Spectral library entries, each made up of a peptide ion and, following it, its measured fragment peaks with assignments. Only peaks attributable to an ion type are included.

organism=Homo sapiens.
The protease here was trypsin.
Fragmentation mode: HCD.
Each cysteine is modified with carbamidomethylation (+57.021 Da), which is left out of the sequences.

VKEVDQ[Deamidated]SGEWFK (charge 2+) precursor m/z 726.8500
120.081	12	imm(F)
129.102	100	y1-H2O
130.086	4	y1-NH3
147.112	5	y1
159.091	5	imm(W)
228.171	25	b2
245.079	4	int DQ[Deamidated]
277.155	3	y2-NH3
294.181	12	y2
357.211	23	b3
480.258	15	y3
571.315	5	b5
666.326	5	y5
668.314	4	y11-H2O 2+
668.805	4	y11-NH3 2+
677.319	37	y11 2+
753.359	14	y6
882.406	17	y7
973.448	7	b9
997.422	39	y8
1096.495	42	y9
1225.535	63	y10
Reliability: highly likely

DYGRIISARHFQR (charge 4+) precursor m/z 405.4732
112.087	1	imm(R-NH3)
120.082	13	imm(F)
136.077	14	imm(Y)
175.120	9	y1
201.125	2	int IS
251.104	35	a2
394.701	3	b7-NH3 2+
447.597	100	y11 3+
451.244	36	y7 2+
492.221	2	b4
501.950	20	y12 3+
507.787	8	y8 2+
564.329	6	y9 2+
587.308	5	y4
605.303	2	b5
Reliability: almost certain